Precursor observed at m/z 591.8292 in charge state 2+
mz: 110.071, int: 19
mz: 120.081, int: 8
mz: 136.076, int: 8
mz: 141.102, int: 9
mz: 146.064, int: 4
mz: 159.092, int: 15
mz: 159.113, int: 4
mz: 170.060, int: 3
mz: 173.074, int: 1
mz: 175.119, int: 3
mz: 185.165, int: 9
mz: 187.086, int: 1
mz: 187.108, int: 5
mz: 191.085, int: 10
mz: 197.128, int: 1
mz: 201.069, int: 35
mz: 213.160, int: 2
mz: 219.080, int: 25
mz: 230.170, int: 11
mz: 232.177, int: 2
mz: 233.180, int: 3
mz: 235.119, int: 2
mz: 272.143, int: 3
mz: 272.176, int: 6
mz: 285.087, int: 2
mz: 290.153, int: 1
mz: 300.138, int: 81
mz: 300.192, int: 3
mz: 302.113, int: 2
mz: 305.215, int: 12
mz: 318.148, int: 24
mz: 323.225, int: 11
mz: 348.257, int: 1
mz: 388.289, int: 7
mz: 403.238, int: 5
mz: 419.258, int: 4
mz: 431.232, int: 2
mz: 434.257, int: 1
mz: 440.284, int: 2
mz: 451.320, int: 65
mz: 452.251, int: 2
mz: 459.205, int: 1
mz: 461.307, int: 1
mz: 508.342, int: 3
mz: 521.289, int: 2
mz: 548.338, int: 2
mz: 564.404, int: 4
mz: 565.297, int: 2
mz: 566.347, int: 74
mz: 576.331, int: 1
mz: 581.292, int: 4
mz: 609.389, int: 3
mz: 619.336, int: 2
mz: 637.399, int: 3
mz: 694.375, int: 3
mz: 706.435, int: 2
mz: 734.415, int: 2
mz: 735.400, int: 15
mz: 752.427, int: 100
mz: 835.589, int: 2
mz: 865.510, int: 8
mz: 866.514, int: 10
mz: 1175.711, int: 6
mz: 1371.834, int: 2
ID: MSVIWDK(tmtpro) (prob. 0.98)
Molecular formula: C48[13C]7H88N10[15N]2O14S
Explained intensity: 75%
Order not fixed by the main ion series: M1-S2
Peaks accounted for:
y3: 752.427
b3-H2O: 300.138
y2: 566.347
y1: 451.320
b2-H2O: 201.069
b2: 219.080
b3: 318.148
y3-NH3: 735.400
imm W: 159.092
intact tag: 305.215
a2: 191.085
internal-VI-CO: 185.165
y4: 865.510
a4: 403.238
internal-SV: 187.108
internal-SV-CO: 159.113
internal-SVI: 300.192
y2-H2O: 548.338
b4: 431.232
internal-VI: 213.160
y3-H2O: 734.415
internal-WD: 302.113
a3: 290.153

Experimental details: The sample was taken from Rattus norvegicus. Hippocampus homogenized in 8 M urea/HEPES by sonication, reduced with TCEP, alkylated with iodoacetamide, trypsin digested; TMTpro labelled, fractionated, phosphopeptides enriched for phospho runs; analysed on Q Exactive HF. Enzymatic digestion was performed using trypsin. The spectra were recorded on Q Exactive HF.